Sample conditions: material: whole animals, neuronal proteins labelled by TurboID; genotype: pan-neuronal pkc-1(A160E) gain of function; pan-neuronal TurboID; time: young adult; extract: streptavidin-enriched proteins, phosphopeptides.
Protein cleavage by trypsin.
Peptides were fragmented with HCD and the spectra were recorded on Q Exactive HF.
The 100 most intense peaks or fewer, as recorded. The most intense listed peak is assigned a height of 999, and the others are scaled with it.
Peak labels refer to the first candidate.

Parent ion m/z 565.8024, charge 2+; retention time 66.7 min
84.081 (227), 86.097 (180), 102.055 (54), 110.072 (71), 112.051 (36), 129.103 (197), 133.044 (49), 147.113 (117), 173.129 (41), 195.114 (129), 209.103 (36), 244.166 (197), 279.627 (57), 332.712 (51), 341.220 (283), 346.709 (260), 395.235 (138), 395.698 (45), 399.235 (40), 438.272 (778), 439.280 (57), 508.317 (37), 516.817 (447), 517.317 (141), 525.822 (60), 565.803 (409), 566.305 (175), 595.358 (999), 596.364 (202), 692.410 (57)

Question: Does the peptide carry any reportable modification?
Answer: Yes. Modification entry: phosphorylation on T5.

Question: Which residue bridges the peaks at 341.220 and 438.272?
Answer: Gap of 97.052 observed, consistent with residue mass 97.053 for proline (P).

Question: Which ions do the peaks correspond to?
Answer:
- y1 +K, 147.113
- y2 +P, 244.166
- y3 +P, 341.220
- y4 +P, 438.272
- b3 +LER, 399.235
- b6²⁺ +LT[Phospho]P, 395.698
- y1-H2O, 129.103
- b5-H3PO4, 595.358
- b6-H3PO4, 692.410
- b6-H3PO4²⁺, 346.709
- b7-H3PO4²⁺, 395.235
- parent-H3PO4²⁺, 516.817
- parent²⁺, 565.803
- internal-PP, 195.114
- Imm-K-NH3, 84.081
- Imm-L/I, 86.097
- Imm-E, 102.055
- y4+i, 439.280
- parent-H3PO4²⁺+i, 517.317
- parent²⁺+i, 566.305
- b5-H3PO4+i, 596.364

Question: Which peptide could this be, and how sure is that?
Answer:
- LERLT[Phospho]PPPK (prob. 0.99)